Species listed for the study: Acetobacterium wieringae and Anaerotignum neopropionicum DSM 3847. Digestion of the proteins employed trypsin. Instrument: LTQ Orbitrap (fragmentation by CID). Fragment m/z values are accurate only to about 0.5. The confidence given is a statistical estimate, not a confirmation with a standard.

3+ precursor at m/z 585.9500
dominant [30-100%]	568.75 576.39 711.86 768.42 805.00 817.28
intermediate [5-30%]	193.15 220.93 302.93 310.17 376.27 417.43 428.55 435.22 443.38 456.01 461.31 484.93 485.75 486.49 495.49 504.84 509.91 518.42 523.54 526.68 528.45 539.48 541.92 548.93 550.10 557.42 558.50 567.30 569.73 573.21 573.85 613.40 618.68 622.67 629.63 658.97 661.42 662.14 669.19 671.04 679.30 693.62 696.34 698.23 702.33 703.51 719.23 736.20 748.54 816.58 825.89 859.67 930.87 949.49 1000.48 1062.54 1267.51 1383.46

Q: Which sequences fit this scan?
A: GYITDEM[+15.9949]LDDDVILK
Probability: 0.99
Also possible: none close

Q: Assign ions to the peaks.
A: a2 (193.15) | b2 (220.93) | b4 (435.22) | b8-H2O++ (461.31) | y9++ (539.48) | b10-H2O++ (576.39) | y11++ (661.42) | b6 (679.30) | y6 (702.33) | y6 isotope (703.51) | y12++ (711.86) | y13++ (768.42) | b14++ (805.00) | y7 (817.28) | b12 (1383.46)